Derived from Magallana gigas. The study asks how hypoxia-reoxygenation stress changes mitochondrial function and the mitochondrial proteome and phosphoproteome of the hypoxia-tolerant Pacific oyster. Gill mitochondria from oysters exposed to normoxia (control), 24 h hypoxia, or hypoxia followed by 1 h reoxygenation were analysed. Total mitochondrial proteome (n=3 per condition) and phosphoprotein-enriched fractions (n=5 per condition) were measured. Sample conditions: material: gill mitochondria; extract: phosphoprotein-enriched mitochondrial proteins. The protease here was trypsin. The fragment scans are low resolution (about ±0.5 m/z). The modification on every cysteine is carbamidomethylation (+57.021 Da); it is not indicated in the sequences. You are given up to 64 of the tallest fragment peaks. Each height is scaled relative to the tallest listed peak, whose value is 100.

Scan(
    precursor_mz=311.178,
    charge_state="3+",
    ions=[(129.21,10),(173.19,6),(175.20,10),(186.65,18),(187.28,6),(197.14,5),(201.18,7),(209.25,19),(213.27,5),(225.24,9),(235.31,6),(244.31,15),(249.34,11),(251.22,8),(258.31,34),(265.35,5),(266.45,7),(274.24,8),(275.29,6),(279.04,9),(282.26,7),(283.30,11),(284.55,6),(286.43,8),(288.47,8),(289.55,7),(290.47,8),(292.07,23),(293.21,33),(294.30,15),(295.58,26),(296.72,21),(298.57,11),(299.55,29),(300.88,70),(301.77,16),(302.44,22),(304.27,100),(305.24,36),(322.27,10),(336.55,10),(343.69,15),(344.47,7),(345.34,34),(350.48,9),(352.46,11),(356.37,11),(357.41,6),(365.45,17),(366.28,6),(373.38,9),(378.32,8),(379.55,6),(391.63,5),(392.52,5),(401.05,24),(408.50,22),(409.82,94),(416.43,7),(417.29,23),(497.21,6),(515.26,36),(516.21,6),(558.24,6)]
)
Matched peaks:
175.20 → y1 +R
304.27 → y2 +E
417.29 → y3 +I
302.44 → y5^2 +AD
409.82 → y7^2 +SK
201.18 → b2 +LS
515.26 → b5 +KAD
258.31 → b5^2
173.19 → a2
516.21 → b5 13C
Possible identities: {"LSKADIER": "99%"}
PTMs: none | Matched intensity: 32% | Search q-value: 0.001 | Measured neutral mass: 930.512 Da | Residues the ladder does not order: A4-D5